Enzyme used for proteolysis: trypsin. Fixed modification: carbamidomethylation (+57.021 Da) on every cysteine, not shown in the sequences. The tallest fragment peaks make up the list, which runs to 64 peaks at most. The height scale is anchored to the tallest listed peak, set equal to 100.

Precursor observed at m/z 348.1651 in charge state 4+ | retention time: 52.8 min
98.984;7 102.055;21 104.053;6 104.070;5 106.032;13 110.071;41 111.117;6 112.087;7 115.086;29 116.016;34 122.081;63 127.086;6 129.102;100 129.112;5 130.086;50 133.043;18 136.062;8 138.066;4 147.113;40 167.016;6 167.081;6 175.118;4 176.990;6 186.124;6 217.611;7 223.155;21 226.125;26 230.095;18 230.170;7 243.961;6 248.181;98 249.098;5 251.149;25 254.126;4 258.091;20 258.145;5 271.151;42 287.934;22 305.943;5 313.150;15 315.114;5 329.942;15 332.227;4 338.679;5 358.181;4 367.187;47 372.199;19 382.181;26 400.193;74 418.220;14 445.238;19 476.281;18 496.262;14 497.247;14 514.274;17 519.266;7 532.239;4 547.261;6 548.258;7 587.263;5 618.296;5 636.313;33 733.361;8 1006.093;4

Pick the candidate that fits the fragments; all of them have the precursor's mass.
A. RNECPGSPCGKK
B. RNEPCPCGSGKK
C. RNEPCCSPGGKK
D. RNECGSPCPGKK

Option B.

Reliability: almost certain, 99%
Ions assigned: [(147.113, "y(1)"), (332.227, "y(3)"), (476.281, "y(5)"), (636.313, "y(6)"), (733.361, "y(7)"), (367.187, "y(7)^2"), (271.151, "b(2)"), (400.193, "b(3)"), (497.247, "b(4)"), (129.102, "y(1)-H2O"), (130.086, "y(1)-NH3"), (618.296, "y(6)-H2O"), (358.181, "y(7)-H2O^2"), (254.126, "b(2)-NH3"), (382.181, "b(3)-H2O"), (129.112, "a(1)"), (372.199, "a(3)"), (315.114, "int PCG"), (587.263, "int PCGSGK"), (102.055, "E immonium"), (112.087, "R-NH3 immonium"), (133.043, "C(cam) immonium")]